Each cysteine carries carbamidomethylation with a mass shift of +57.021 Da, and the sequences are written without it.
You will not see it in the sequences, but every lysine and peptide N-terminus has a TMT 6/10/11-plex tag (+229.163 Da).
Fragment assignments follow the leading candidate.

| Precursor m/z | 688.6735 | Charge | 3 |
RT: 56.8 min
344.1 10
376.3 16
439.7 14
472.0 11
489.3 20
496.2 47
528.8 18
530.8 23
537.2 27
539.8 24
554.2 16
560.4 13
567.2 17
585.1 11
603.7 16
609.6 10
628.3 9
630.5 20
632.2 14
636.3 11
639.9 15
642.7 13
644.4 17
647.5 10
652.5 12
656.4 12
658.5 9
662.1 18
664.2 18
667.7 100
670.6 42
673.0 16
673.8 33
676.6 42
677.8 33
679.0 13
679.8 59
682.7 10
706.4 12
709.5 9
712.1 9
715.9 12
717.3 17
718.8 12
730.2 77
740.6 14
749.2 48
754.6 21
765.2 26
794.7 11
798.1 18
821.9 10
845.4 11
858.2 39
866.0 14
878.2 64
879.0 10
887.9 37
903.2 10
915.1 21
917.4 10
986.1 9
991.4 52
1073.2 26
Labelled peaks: b(9)++ (667.7), y(5) (730.2), b(5) (878.2), b(6) (991.4), b(10)++ (749.2), b(6)++ (496.2), y(6) (858.2), b(12)++ (887.9), y(8)++ (537.2), b(4) (765.2), y(8) (1073.2), b(7)++ (539.8), b(7)-H2O++ (530.8), y(4) (567.2), b(8)++ (603.7), precursor-H2O+++ (682.7), b(12)-H2O++ (879.0)
Top hit: YWGEIISQQYNYDR
Confidence: 99%
Alternatives: none
Modifications: only the fixed ones
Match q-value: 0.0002
Protein match: Insulin-degrading enzyme (Ide, Q9JHR7)
Order not fixed by the main ion series: Y1-E4, N11-Y12, D13-R14

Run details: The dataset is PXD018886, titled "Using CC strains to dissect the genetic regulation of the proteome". The material is from Mus musculus. Experimental condition: material: liver; strain: Collaborative Cross inbred strains (mixed); mixed: 10 Collaborative Cross mice of both sexes plus pooled reference channel. The sample was digested using trypsin. The spectra come from Orbitrap Fusion Lumos, and fragmentation was by CID. Fragment masses are of low resolution, good to about 0.5 m/z.